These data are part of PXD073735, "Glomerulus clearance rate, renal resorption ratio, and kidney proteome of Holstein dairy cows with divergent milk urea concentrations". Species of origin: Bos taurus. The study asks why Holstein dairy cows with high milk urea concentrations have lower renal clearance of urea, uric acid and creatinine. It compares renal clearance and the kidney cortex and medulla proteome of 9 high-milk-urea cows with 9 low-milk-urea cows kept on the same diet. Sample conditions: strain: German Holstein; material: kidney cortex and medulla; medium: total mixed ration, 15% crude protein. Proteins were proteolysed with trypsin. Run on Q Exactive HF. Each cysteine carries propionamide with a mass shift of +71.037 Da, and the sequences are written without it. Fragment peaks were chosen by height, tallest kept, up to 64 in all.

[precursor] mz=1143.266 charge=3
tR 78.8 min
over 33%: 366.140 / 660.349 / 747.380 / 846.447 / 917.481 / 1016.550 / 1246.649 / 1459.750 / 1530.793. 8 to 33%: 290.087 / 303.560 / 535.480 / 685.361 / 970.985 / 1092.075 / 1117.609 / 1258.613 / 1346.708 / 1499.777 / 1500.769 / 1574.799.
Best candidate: LKPPFPADVGVFGCPTTVANVETVAVSPTICR
Estimated confidence: highly likely, 90%
PTMs: only the fixed ones
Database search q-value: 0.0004
Organism: Bos taurus
Observed mass: 3426.776 Da
Fragment ions: {"660.35": "y5", "747.38": "y6", "846.45": "y7", "917.48": "y8", "1016.55": "y9", "1117.61": "y10", "1246.65": "y11", "1459.75": "y13", "1530.79": "y14", "1499.78": "b14", "1500.77": "b14 iso1"}